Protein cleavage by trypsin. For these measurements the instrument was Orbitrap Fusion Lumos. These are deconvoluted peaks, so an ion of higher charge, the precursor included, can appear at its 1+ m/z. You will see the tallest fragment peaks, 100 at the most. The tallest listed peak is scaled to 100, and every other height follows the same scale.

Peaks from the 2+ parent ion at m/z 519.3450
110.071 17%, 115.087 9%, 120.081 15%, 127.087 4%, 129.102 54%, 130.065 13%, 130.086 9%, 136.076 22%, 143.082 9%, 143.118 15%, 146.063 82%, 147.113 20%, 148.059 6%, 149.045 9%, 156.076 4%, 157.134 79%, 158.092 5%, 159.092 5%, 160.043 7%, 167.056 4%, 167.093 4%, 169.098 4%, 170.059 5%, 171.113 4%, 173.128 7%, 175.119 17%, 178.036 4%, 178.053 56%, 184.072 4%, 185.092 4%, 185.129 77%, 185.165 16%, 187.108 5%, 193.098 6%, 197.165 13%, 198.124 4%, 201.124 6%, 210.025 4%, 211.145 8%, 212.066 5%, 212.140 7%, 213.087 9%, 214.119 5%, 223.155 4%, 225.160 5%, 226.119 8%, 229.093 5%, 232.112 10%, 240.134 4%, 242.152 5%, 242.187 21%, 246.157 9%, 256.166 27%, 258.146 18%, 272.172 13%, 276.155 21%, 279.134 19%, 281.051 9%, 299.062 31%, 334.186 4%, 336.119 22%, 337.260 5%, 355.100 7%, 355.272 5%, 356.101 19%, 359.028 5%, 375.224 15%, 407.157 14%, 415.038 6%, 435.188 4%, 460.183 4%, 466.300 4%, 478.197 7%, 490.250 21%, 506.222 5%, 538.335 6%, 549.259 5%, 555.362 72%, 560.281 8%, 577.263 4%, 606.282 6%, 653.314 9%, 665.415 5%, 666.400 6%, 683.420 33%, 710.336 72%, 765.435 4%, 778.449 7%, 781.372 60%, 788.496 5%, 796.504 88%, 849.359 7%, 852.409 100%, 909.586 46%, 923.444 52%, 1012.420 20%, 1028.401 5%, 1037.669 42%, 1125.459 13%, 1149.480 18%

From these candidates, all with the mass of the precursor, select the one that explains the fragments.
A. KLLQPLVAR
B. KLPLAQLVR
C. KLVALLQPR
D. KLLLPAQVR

Choice A (KLLQPLVAR). b and y ion matches: 8 for A, 4 for B, 5 for C and 6 for D.

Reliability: confident
Peak labels:
158.092: y1-NH3
175.119: y1
225.160: b2-NH3
242.187: b2
246.157: y2
337.260: b3-H2O
355.272: b3
466.300: b4-NH3
538.335: y5-NH3
555.362: y5
666.400: y6-NH3
683.420: y6
796.504: y7
909.586: y8